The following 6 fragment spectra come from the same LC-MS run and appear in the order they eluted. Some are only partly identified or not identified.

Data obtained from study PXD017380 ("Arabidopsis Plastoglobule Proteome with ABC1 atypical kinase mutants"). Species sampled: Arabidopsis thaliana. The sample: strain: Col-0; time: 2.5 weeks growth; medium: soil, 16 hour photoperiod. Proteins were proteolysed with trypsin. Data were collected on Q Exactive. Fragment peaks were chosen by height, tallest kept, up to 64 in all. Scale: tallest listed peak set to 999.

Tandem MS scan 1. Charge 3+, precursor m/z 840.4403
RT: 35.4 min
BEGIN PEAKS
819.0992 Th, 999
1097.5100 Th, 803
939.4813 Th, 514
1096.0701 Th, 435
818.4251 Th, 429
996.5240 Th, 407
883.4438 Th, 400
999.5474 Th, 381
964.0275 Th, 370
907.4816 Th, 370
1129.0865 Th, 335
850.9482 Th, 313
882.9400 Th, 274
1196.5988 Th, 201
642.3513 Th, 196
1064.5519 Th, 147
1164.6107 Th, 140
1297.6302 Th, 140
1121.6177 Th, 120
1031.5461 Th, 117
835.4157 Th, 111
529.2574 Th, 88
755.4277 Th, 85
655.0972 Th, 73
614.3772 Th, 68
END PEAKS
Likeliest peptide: KAEEALIESGLNYAIVRP[Oxidation]GGMER (low); alternatively KAEEALIESGLNYAIVRPGGM[Oxidation]ER (very low)
The doubt is over which residue is modified.
What each peak is (top candidate):
  818.4251 y15(2+)
  882.9400 y16(2+) +E
  939.4813 y17(2+) +I
  1031.5461 y19(2+) +AL
  1096.0701 y20(2+) +E
  529.2574 b5
  642.3513 b6 +L
  755.4277 b7 +I
  883.4438 y16(2+) iso1

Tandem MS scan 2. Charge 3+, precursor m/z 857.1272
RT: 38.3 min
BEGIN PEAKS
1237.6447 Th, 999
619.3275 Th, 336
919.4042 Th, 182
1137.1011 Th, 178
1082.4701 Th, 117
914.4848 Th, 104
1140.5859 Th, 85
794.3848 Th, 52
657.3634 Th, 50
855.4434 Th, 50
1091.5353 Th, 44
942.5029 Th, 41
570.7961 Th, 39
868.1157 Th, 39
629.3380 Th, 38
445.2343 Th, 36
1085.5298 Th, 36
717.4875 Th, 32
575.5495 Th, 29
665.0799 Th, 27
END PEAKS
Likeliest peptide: PLSPYAIYADLKPPTSPTPASTGPK (fairly high)
Calculated mass: 2568.3476 Da | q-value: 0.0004
What each peak is:
  657.3634 y7
  855.4434 y9 +PT
  942.5029 y10 +S
  1140.5859 y12 +PT
  570.7961 y12(2+)
  1237.6447 y13 +P
  619.3275 y13(2+)
  914.4848 y18(2+)
  629.3380 b6
  1091.5353 b10

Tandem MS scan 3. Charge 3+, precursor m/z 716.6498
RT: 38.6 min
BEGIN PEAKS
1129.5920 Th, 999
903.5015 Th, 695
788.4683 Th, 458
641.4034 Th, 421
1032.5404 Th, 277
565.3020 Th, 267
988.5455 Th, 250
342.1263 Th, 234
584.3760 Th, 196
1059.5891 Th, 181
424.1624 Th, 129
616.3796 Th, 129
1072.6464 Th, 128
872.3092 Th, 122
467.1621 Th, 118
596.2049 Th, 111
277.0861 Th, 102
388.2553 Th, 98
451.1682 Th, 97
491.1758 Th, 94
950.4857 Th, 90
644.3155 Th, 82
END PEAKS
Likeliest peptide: YE[Methyl]C[Carbamidomethyl]EFEM[Oxidation]PEDFGPVGAIK (medium); alternatively YEC[Carbamidomethyl]E[Methyl]FEM[Oxidation]PEDFGPVGAIK (very low)
The doubt is over which residue is modified.
What each peak is (top candidate):
  388.2553 y4
  584.3760 y6 +PV
  641.4034 y7 +G
  788.4683 y8 +F
  903.5015 y9 +D
  1032.5404 y10 +E
  1129.5920 y11 +P
  565.3020 y11(2+)
  467.1621 b3 +YE[Methyl]C[Carbamidomethyl]
  596.2049 b4 +E
  872.3092 b6 +FE
  277.0861 int(EM[Oxidation])

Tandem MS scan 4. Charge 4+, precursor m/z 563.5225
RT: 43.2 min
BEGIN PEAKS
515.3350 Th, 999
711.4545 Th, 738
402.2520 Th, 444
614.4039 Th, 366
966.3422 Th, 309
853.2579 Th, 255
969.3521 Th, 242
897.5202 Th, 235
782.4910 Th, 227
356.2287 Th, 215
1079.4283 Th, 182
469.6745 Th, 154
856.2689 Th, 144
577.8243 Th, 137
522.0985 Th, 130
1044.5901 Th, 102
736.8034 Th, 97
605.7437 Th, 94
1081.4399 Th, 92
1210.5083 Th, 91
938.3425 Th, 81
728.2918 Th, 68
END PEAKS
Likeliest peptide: ALGEAQDDILQFDAPVLINR with an iron(III) ion in place of three protons (+52.911 Da) (unlocalised) (fairly high)
What each peak is:
  402.2520 y3 +INR
  515.3350 y4 +L
  614.4039 y5 +V
  711.4545 y6 +P
  356.2287 y6(2+)
  782.4910 y7 +A
  897.5202 y8 +D
  1044.5901 y9 +F
  853.2579 b8
  966.3422 b9 +I
  1079.4283 b10 +L
  577.8243 y10-H2O(2+)
  938.3425 a9

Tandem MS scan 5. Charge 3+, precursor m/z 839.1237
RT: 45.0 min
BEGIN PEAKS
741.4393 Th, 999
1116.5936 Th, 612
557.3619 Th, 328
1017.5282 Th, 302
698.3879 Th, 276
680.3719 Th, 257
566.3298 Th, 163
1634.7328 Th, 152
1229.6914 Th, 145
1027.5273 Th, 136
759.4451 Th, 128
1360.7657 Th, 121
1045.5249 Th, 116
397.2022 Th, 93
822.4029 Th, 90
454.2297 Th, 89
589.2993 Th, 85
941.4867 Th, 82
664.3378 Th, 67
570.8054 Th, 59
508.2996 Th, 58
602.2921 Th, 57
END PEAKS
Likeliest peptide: QTLAGLNPYSIQLVEEW[Oxidation]PLISK (low)
What each peak is:
  557.3619 y5
  759.4451 y6 +W[Oxidation]
  1017.5282 y8 +EE
  1116.5936 y9 +V
  1229.6914 y10 +L
  698.3879 b7
  1045.5249 b10 +PYS
  741.4393 y6-H2O
  397.2022 b4-NH3
  454.2297 b5-NH3
  566.3298 b6-H2O
  680.3719 b7-H2O
  941.4867 b9-NH3
  1027.5273 b10-H2O
  589.2993 int(PYSIQ)

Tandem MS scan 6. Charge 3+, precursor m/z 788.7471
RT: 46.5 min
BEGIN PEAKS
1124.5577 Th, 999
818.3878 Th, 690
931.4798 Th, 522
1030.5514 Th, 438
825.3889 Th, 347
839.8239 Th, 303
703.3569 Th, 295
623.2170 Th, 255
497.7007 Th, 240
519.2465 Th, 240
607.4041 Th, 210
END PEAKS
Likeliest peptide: GPVLDDDILADPLVIDAIENEK (low); alternatively GPVLDDDIIADPLVIDAIENEK (low)
These differ only by I and L, which have the same mass.
What each peak is (top candidate):
  519.2465 y4
  703.3569 y6 +AI
  818.3878 y7 +D
  931.4798 y8 +I
  1030.5514 y9 +V
  825.3889 b8
  1124.5577 b11 +LAD